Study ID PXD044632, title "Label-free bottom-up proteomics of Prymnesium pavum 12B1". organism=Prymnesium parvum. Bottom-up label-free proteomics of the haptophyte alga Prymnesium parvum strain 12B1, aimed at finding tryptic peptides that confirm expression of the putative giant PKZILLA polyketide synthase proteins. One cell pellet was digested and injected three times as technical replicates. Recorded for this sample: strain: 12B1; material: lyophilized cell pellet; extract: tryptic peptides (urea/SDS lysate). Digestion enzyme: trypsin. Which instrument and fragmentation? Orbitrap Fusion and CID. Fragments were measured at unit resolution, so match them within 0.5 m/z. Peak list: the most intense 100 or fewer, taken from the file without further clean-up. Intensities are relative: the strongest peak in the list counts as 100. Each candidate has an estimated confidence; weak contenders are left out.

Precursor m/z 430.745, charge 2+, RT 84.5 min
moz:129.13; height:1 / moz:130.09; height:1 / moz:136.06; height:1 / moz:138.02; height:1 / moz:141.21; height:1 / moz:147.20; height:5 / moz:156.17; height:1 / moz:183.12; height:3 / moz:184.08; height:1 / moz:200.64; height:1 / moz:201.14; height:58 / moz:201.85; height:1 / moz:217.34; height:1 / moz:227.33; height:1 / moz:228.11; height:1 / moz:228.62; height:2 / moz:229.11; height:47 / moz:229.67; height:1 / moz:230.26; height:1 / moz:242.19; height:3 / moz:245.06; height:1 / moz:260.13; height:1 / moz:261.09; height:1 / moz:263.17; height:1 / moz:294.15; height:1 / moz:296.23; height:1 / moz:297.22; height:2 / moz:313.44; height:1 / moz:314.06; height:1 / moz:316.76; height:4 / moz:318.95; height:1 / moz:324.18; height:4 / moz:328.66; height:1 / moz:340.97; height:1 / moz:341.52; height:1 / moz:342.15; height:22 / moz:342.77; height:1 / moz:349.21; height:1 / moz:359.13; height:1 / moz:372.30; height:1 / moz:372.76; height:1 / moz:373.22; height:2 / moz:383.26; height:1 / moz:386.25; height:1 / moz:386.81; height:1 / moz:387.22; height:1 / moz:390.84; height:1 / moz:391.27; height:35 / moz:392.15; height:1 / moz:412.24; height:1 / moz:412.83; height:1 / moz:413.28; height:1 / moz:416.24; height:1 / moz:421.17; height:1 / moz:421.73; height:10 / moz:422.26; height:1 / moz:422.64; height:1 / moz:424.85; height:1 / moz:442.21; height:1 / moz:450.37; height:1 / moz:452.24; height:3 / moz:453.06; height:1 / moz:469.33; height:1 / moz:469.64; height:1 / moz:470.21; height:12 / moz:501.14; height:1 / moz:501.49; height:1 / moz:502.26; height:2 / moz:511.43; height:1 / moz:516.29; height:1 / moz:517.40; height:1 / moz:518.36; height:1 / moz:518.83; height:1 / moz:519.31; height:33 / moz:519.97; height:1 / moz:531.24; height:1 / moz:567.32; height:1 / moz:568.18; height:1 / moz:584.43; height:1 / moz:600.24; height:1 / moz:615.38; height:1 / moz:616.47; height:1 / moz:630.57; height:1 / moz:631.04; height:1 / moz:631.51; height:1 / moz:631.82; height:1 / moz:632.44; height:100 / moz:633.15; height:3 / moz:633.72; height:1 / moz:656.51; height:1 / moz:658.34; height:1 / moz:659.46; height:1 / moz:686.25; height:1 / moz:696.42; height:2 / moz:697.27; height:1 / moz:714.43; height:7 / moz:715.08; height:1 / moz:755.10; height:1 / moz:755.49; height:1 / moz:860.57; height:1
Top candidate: DLLQPFK
Estimated probability: 99%
Other contenders: -
Modified residues: none
Cleavages seen: 4 of 6
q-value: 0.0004
Measured neutral mass: 859.475 Da
Order not shown by the fragments: D1-L2, P5-F6
Peak annotations:
| m/z | ion |
|---|---|
| 632.44 | y5 |
| 201.14 | a2 |
| 229.11 | b2 |
| 391.27 | y3 |
| 519.31 | y4 |
| 342.15 | b3 |
| 470.21 | b4 |
| 421.73 | p-18^2 |
| 714.43 | b6 |
| 147.20 | y1 |
| 316.76 | y5^2 |
| 324.18 | b3-18 |
| 452.24 | b4-18 |
| 502.26 | y4-17 |
| 696.42 | b6-18 |
| 453.06 | b4-18+i |
| 392.15 | y3+i |
| 697.27 | b6-18+i |